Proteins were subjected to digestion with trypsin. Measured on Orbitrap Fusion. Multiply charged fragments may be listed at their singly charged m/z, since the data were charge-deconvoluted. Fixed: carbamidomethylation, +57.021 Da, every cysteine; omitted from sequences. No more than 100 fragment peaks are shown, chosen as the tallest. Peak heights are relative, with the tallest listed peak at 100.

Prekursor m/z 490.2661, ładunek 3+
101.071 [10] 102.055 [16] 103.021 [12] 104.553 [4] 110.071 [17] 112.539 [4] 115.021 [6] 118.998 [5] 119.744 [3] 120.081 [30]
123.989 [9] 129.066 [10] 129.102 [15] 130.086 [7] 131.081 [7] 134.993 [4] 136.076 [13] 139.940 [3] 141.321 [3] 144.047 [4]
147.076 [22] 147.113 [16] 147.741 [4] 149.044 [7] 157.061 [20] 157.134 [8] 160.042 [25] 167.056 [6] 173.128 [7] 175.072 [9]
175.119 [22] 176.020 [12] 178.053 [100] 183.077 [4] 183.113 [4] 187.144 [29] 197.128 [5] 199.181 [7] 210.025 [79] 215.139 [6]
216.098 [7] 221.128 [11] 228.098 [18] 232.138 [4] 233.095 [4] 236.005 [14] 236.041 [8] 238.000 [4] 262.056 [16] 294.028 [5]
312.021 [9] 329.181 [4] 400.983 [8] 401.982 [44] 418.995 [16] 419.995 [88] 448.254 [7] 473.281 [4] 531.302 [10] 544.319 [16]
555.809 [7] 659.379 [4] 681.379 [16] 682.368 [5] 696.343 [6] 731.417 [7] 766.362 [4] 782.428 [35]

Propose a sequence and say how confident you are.
SSALNTLTHANLAR, 0.99

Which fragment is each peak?
110.071 imm(H)
147.076 a2
157.061 b2-H2O
175.072 b2
175.119 y1
228.098 b3-H2O
329.181 internal LNT
448.254 y8++
473.281 y4
544.319 y5
555.809 y10++
681.379 y6
682.368 y13-H2O++
782.428 y7

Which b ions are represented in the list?
b2.

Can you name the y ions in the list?
y1, y4, y5, y6, y7, y8 and y10.

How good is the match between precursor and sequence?
Error in ppm: -2.0 (calculated m/z 490.2671).